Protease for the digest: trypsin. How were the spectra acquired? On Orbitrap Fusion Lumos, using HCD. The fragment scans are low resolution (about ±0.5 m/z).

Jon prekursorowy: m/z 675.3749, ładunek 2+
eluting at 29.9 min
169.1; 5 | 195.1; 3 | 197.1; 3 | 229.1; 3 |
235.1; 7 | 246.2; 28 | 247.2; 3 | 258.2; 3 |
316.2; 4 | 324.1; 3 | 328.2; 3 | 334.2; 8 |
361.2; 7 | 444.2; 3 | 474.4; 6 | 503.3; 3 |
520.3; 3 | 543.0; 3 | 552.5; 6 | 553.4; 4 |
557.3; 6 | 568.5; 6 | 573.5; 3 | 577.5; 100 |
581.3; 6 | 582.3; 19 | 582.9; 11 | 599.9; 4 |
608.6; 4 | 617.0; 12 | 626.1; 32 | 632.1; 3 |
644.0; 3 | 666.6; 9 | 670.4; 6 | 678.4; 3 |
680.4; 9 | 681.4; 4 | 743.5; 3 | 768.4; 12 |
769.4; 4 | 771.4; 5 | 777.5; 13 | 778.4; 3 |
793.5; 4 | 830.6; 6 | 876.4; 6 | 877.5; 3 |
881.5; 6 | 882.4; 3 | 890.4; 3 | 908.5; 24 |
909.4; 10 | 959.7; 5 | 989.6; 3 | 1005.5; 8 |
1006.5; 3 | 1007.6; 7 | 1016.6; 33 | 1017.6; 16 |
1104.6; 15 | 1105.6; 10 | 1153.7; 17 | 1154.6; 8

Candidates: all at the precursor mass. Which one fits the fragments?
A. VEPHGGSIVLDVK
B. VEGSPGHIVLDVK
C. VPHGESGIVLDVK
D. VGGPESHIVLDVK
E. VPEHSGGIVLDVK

VPHGESGIVLDVK, listed as C.

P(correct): 99%
Peak labels: a2+ 169.1, b2+ 197.1, y2-NH3+ 229.1, y2+ 246.2, b3-H2O+ 316.2, b3+ 334.2, y3+ 361.2, y4+ 474.4, b5+ 520.3, y5+ 573.5, y11++ 577.5, y12-H2O++ 617.0, y12++ 626.1, p-H2O++ 666.6, y7+ 743.5, b8+ 777.5, b8+ 13C 778.4, y8+ 830.6, b9+ 876.4, b9+ 13C 877.5, y9+ 959.7, b10+ 989.6, y10+ 1016.6, y10+ 13C 1017.6, b11+ 1104.6, b11+ 13C 1105.6, y11+ 1153.7, y11+ 13C 1154.6